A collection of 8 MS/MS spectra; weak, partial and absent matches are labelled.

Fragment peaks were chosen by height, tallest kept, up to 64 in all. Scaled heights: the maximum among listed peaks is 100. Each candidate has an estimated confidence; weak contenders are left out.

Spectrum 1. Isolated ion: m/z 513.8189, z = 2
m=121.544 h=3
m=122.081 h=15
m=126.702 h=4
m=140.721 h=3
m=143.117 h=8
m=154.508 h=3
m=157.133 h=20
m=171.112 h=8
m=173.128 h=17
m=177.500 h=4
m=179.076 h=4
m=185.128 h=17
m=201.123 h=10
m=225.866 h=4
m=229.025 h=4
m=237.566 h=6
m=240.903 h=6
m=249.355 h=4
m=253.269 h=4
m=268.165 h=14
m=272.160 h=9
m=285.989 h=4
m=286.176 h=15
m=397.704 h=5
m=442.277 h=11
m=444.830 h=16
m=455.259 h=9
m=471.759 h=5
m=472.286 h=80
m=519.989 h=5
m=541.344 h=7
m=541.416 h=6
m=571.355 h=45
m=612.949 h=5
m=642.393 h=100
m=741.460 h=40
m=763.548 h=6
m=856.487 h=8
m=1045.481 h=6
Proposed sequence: ALTVAVPISR
How sure: confident
Modified residues: none
Share of listed intensity explained: 73%
Bonds covered: 5 of 9
Ions assigned: 143.12 is int. VA-CO | 157.13 is a2 | 171.11 is int. VA | 173.13 is int. TV-CO | 185.13 is b2 | 201.12 is int. TV | 268.17 is b3-H2O | 272.16 is int. TVA | 286.18 is b3 | 455.26 is y4-NH3 | 472.29 is y4 | 571.36 is y5 | 642.39 is y6 | 741.46 is y7

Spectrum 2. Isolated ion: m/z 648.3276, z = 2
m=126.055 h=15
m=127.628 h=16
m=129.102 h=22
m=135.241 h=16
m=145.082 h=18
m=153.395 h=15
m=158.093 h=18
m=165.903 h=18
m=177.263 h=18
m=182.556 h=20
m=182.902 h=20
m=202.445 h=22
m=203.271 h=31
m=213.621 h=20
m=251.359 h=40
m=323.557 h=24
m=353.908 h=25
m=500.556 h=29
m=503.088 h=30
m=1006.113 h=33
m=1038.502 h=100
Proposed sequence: KEDFVSLESNK
How sure: tentative
Ions assigned: 129.10 is y1-H2O | 1038.50 is y9

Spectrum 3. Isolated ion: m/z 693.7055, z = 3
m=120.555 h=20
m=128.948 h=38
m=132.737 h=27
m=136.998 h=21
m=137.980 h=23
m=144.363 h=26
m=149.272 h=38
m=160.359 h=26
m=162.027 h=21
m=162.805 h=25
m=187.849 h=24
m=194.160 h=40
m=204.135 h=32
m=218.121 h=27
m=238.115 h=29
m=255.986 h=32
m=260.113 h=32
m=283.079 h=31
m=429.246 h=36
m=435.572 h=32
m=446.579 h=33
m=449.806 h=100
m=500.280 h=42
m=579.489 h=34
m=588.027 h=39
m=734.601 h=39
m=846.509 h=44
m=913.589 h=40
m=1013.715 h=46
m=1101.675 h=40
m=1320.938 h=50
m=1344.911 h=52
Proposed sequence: FDDIVLLTEGTLVYAGPAGK
How sure: tentative
Ions assigned: 204.14 is y2 | 429.25 is y5 | 500.28 is y6

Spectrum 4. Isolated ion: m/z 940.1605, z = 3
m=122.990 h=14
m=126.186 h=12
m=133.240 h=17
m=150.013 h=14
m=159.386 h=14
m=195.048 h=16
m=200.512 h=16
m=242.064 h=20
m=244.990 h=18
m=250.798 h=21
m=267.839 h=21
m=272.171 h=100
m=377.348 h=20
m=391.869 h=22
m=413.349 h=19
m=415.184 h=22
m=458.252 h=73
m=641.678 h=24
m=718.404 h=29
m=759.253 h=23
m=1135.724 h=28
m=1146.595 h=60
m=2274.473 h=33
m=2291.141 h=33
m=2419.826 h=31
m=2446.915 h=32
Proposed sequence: DYSSNIVLIDPLASLAAVEEFLWPR
How sure: tentative
Ions assigned: 272.17 is y2 | 458.25 is y3 | 718.40 is y5 | 1146.60 is y9

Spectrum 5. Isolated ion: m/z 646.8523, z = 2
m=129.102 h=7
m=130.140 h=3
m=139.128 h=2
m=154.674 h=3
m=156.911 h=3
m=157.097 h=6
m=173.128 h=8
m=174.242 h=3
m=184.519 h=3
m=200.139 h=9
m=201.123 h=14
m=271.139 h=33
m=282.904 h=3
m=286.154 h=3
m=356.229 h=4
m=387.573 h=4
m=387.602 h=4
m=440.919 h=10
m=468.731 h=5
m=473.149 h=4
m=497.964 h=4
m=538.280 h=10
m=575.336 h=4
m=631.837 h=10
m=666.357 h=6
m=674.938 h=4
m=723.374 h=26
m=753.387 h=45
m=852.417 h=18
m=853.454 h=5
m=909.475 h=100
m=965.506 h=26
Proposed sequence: GVNIGVSTYNIR
How sure: fairly confident
Modified residues: none
Share of listed intensity explained: 51%
Bonds covered: 5 of 11
Ions assigned: 129.10 is a2 | 157.10 is b2 | 271.14 is b3 | 666.36 is y5 | 753.39 is y6 | 909.48 is y8

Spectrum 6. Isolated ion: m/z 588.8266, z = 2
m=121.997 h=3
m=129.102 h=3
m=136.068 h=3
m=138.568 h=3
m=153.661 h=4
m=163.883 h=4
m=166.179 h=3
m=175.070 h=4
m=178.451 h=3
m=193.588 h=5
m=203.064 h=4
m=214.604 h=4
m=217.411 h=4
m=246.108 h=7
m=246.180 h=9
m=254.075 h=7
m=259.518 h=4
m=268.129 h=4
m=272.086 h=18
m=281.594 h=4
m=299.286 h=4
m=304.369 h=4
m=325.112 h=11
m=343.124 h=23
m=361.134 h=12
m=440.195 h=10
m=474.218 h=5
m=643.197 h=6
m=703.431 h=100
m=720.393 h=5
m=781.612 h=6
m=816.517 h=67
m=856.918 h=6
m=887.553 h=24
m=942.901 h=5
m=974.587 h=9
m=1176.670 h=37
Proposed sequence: DSSALLSSAVVK
How sure: fairly confident
Modified residues: none
Share of listed intensity explained: 66%
Bonds covered: 5 of 11
Ions assigned: 129.10 is y1-H2O | 175.07 is a2 | 203.06 is b2 | 246.11 is int. SSA | 246.18 is y2 | 272.09 is b3-H2O | 343.12 is b4-H2O | 361.13 is b4 | 474.22 is b5 | 703.43 is y7 | 816.52 is y8 | 887.55 is y9 | 974.59 is y10

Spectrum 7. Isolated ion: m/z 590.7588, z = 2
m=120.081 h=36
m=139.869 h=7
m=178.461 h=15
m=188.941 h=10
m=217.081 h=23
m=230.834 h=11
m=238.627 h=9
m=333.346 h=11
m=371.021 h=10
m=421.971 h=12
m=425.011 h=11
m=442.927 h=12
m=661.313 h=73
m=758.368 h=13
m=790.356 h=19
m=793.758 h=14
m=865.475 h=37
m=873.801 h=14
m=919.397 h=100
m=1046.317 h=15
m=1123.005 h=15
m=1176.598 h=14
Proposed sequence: FNEEEEEVR
How sure: fairly confident
Modified residues: none
Share of listed intensity explained: 47%
Bonds covered: 3 of 8
Ions assigned: 120.08 is imm(F) | 661.31 is y5 | 790.36 is y6 | 919.40 is y7

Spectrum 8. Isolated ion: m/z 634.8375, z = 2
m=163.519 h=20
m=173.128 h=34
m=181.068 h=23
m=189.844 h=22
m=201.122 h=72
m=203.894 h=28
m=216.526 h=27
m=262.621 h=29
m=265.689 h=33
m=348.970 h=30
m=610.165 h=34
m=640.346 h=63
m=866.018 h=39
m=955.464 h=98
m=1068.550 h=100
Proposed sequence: TVIWEFFQAK
How sure: fairly confident
Modified residues: none
Share of listed intensity explained: 56%
Bonds covered: 3 of 9
Protein's organism: Arabidopsis thaliana
Ions assigned: 173.13 is a2 | 201.12 is b2 | 640.35 is y5 | 955.46 is y7 | 1068.55 is y8

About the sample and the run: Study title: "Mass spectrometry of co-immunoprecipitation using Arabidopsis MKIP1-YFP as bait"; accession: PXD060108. The sample was obtained from Arabidopsis thaliana. The peptides come from proteins digested with trypsin. Instrument = Q Exactive. The software merged each recognised isotope cluster into one peak at charge 1.